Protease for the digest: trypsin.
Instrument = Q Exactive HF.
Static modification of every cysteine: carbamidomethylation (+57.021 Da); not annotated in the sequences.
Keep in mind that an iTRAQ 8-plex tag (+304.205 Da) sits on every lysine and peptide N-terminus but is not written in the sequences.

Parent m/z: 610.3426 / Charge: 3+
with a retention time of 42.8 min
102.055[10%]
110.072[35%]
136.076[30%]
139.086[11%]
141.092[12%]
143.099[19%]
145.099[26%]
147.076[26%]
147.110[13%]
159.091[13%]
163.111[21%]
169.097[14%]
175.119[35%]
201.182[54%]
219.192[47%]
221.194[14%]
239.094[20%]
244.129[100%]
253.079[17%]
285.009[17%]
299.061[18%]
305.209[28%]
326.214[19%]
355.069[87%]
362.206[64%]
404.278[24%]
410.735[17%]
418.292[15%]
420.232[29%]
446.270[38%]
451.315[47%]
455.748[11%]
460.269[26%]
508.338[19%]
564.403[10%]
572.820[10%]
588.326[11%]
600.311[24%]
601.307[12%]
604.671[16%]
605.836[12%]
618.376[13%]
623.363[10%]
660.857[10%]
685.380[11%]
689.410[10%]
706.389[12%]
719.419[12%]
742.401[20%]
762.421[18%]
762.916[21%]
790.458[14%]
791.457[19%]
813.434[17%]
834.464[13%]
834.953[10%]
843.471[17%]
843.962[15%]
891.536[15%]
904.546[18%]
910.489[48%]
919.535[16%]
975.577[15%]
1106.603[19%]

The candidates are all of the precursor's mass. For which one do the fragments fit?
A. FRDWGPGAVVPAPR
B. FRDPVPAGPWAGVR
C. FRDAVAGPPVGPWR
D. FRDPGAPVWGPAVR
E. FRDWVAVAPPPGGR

Option: B; peptide: FRDPVPAGPWAGVR.

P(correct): 0.99
Peak assignments: b3(2+) at 362.206; y9 at 910.489; y1 at 175.119; b5(2+) at 460.269; y7 at 742.401; y11 at 1106.603; b4(2+) at 410.735; y8 at 813.434; p-17(3+) at 604.671; b5 at 919.535; a5 at 891.536; imm(W) at 159.091; b3-17 at 706.389; y6 at 685.380; y9(2+) at 455.748; y5 at 588.326; b8(2+) at 572.820